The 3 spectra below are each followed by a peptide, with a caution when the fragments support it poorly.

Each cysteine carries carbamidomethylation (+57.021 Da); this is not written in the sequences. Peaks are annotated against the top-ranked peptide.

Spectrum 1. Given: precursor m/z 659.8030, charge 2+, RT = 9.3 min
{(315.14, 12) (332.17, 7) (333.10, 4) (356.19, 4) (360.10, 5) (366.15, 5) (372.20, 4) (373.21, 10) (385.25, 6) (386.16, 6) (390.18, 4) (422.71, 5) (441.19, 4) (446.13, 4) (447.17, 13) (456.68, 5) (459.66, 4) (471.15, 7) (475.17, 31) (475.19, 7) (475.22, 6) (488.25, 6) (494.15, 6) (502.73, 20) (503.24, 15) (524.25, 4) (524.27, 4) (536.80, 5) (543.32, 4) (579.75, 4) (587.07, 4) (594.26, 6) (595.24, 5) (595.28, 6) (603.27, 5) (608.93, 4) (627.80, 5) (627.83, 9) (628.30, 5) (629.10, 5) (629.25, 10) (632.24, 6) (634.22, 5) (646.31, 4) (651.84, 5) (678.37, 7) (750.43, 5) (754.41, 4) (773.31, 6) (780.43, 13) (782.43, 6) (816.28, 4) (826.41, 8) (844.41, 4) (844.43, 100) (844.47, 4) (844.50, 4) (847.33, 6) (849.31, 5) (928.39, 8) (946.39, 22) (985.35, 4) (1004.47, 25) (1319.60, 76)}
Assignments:
| m/z | ion |
|---|---|
| 844.43 | y8 |
| 475.17 | b4 |
| 1004.47 | y9 |
| 946.39 | b9 |
| 502.73 | y9^2 |
| 780.43 | y8-CH4SO |
| 315.14 | b3 |
| 373.21 | y3 |
| 629.25 | b6 |
| 826.41 | y8-H2O |
| 928.39 | b9-H2O |
| 847.33 | b8 |
| 422.71 | y8^2 |
| 628.30 | precursor-CH4SO^2 isotope |
| 627.80 | precursor-CH4SO^2 |
| 543.32 | y5 |
| 356.19 | y3-NH3 |
ID: AGWCPGM[Oxidation]AVPTR [0.95]

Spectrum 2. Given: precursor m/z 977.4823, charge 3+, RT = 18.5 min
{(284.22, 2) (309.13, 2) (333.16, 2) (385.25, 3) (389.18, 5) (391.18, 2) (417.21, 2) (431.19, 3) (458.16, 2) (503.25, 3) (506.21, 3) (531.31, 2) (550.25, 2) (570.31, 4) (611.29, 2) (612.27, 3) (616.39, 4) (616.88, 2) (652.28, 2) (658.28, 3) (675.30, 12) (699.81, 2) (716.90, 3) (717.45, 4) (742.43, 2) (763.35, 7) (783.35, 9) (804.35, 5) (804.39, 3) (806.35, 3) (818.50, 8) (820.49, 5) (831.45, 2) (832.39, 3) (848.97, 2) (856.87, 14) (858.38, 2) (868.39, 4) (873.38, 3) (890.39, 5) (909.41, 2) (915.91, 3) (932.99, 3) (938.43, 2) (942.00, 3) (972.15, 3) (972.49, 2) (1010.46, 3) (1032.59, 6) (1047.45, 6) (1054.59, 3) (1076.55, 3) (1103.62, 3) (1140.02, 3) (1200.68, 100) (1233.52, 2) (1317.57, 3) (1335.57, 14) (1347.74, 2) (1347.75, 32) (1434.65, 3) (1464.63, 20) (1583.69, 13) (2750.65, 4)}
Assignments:
| m/z | ion |
|---|---|
| 1464.63 | b15-H2O |
| 1335.57 | b14 |
| 1583.69 | b16 |
| 675.30 | b7 |
| 890.39 | b9 |
| 658.28 | b7-NH3 |
| 873.38 | b9-NH3 |
| 942.00 | y17^2 |
| 932.99 | y17-H2O^2 |
| 1317.57 | b14-H2O |
| 1076.55 | y20-NH3^2 |
| 333.16 | b3 |
| 848.97 | y15^2 |
ID: NAFGDGLSQSAEGTFTFPVDVTTVKTIK [0.90]

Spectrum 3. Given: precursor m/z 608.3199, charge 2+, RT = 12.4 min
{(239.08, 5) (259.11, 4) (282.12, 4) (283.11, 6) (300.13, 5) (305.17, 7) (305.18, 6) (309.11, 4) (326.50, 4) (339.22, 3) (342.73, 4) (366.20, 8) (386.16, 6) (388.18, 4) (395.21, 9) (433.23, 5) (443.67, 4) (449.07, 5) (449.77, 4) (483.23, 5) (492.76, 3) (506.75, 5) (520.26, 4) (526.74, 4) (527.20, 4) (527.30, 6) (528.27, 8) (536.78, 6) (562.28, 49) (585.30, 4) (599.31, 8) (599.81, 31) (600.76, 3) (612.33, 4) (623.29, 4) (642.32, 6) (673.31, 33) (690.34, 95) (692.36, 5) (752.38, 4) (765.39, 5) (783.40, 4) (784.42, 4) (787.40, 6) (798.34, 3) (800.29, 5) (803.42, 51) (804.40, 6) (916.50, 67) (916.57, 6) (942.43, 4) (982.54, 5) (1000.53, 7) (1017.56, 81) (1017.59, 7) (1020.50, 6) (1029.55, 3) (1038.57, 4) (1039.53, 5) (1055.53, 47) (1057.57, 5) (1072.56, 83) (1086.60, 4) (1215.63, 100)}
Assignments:
| m/z | ion |
|---|---|
| 690.34 | b6 |
| 803.42 | b7 |
| 673.31 | b6-NH3 |
| 599.81 | precursor-NH3^2 |
| 395.21 | y3-H2O |
| 599.31 | precursor-H2O^2 |
| 1086.60 | y9 |
ID: EALKTM[Oxidation]LEHK [0.40] / something unlisted [0.60]

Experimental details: Peptides were generated by digestion with trypsin. Instrument and fragmentation method: timsTOF Pro, CID.